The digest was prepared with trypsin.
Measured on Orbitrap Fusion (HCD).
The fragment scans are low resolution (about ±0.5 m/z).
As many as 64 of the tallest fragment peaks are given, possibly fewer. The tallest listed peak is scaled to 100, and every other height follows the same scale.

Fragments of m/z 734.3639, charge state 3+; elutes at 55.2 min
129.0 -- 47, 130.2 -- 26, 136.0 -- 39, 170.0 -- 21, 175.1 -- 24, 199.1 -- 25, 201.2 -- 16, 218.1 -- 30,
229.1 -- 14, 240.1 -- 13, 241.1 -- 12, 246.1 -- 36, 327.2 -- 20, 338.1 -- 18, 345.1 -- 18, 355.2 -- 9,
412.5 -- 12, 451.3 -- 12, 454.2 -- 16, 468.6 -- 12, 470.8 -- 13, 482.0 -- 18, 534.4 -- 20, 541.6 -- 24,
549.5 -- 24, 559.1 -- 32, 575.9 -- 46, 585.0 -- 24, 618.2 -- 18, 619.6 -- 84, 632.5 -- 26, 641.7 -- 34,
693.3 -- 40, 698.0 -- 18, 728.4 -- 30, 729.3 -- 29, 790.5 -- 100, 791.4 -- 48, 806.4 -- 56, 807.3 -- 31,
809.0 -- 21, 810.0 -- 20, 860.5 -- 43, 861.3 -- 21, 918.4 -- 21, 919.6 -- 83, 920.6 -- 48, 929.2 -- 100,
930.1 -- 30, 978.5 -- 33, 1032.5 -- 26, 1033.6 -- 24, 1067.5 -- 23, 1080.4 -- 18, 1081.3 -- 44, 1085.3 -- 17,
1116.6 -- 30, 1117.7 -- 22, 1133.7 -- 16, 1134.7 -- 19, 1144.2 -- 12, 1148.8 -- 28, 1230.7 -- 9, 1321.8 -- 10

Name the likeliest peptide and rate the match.
NMVHCADLSNPTKPLELYR, 0.99

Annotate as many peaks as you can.
mz,ion
136.0,imm Y
175.1,y1
218.1,a2
229.1,b2-17
246.1,b2
327.2,b3-18
338.1,y2
345.1,b3
451.3,y3
454.2,a4
482.0,b4
534.4,b10-18^2+
541.6,b15^3+
559.1,y9^2+
585.0,b5
619.6,y16^3+
693.3,y5
728.4,prec-18^3+
790.5,y6
791.4,y6 M+1
809.0,y14^2+
860.5,y15^2+
918.4,y7
929.2,y16^2+
978.5,y17^2+
1067.5,b10-18
1085.3,b10
1116.6,y9
1117.7,y9 M+1
1230.7,y10

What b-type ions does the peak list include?
b2, b3, b4, b5, b10 and b15.

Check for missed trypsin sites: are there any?
Missed sites: 0.